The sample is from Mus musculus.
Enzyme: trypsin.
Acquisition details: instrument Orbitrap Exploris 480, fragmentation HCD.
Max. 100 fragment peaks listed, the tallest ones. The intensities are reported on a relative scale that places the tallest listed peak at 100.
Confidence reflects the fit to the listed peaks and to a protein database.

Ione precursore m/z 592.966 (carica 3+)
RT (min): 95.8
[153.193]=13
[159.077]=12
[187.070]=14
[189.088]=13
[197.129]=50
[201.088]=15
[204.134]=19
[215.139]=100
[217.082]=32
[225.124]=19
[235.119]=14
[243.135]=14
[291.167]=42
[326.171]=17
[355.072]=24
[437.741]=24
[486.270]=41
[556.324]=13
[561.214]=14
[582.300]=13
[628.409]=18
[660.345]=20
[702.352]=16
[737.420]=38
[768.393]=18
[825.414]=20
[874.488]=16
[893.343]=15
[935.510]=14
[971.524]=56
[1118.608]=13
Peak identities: 159.077: internal DA-CO, 187.070: internal DA, 189.088: internal TD-CO, 201.088: internal AE, 204.134: y2, 215.139: a2, 217.082: internal TD, 225.124: b2-H2O, 235.119: internal PH, 243.135: b2, 291.167: y3, 326.171: b3-H2O, 437.741: y8^2+, 486.270: y9^2+, 582.300: internal PHSFL, 737.420: y7, 874.488: y8, 971.524: y9, 1118.608: y10
Possible identities: {"ELTDAEFPHSFLVSGK": "90%"}
Modifications: none | Chemical formula: C81H121N19O26 | Theoretical neutral mass: 1775.8730 Da | Explained intensity: 69% | Bonds covered: 7 of 15 | Source protein: FYVE, RhoGEF and PH domain-containing protein 2 (Fgd2, Q8BY35) | Location: 377-392 | Species: Mus musculus | Order not fixed by the main ion series: E1-L2, T3-E6, S10-V13, G15-K16